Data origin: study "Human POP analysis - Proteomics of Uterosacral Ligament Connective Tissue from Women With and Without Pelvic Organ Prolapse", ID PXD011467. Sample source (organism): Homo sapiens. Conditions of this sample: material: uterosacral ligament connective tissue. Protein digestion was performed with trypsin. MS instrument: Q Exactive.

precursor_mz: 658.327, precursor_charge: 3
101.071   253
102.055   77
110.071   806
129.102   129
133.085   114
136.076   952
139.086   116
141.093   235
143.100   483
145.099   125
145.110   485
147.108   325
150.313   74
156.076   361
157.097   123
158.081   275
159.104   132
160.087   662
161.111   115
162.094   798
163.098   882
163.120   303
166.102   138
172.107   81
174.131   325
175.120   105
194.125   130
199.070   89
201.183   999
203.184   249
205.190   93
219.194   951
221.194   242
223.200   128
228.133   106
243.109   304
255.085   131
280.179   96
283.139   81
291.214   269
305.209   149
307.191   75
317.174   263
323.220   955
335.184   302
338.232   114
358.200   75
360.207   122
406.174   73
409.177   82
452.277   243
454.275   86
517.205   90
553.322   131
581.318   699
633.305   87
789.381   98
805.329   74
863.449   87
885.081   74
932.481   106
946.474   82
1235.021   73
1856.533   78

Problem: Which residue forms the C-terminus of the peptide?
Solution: H, that is, histidine.

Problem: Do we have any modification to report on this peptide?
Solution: Yes; an iTRAQ 8-plex tag on the N-terminus.

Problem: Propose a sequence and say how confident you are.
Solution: {"[+304.2054]-FEPGQSYAGVVQYSH": "99%"}

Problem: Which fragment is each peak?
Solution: 136.08 = immonium Y; 110.07 = immonium H; 581.32 = b2+; 156.08 = y1+; 243.11 = y2+; 101.07 = immonium Q; 452.28 = b1+; 305.21 = intact tag; 553.32 = a2+; 932.48 = b6-H2O+; 228.13 = AGV internal; 789.38 = y7+; 517.21 = y4-NH3+; 633.31 = y5+; 863.45 = b5+; 283.14 = PGQ internal; 102.06 = immonium E; 406.17 = y3+